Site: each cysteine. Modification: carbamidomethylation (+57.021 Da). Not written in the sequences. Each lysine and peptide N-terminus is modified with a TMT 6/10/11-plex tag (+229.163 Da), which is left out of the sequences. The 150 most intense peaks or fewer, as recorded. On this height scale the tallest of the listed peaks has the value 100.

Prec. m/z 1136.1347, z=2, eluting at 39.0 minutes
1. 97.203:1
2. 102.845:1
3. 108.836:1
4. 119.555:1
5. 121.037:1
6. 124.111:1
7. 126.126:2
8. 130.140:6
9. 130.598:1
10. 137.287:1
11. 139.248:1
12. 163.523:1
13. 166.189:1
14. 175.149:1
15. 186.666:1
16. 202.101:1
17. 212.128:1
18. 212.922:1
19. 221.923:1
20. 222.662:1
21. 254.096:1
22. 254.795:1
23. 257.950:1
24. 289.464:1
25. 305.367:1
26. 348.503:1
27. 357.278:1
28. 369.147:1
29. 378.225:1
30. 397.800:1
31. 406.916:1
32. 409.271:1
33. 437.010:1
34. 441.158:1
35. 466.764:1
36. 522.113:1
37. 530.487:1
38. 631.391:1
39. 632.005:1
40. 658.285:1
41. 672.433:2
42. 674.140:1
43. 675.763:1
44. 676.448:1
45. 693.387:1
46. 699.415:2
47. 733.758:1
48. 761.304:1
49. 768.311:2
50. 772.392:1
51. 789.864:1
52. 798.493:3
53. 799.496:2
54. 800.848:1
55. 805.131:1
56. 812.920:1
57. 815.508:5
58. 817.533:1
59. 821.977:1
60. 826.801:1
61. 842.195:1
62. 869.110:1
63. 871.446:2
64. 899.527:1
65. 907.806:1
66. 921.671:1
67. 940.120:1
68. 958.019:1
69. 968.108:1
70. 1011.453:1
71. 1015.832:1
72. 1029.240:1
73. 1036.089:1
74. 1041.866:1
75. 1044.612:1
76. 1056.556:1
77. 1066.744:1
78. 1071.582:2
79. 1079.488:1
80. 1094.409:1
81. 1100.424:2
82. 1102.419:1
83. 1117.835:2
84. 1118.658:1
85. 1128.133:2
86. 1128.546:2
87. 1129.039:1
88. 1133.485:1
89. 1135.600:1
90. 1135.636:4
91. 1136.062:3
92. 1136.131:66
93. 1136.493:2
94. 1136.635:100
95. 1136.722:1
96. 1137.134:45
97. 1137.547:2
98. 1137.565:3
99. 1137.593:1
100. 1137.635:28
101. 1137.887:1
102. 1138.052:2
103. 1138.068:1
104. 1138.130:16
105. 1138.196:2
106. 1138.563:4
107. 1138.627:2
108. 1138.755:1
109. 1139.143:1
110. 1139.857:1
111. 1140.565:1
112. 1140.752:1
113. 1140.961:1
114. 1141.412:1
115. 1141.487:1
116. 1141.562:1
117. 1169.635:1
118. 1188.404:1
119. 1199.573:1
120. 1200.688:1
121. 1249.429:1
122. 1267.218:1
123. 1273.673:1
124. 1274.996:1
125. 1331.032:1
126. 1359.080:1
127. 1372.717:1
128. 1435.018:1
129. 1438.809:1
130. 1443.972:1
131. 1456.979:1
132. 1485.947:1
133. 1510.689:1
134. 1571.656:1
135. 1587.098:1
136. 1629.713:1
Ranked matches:
1) GEIVAVTGDGVNDSPALAK: 0.90
Formula: C93[13C]8H169N23[15N]2O33
Error: +1.1 ppm
Matched intensity: 67%
Backbone bonds with an ion: 5 of 18
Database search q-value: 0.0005
Precursor neutral mass: 2270.255 Da
Residues the ladder does not order: G1-A5, G8-D9, G10-D13, S14-K19
Matched peaks: y6 at 815.51 | y10 at 1200.69 | y12 at 1372.72 | b5 at 699.42 | b6 at 798.49 | b7 at 899.53 | b9 at 1071.58 | p^2 at 1136.13 | reporter ion at 126.13 | reporter ion at 130.14 | b6+i at 799.50 | p^2+i at 1136.64 | p^2+2i at 1137.13

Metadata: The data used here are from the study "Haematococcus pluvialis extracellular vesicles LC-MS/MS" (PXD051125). Sample details: organism: Haematococcus pluvialis; material: extracellular vesicles from culture medium; treatment: high light (350 µmol/m2/s) and sodium acetate (45 mM) stress; extract: exosome protein extraction kit, tryptic peptides; method: TMT labelling, HPLC fractionation, LC-MS/MS. Enzyme used for proteolysis: trypsin.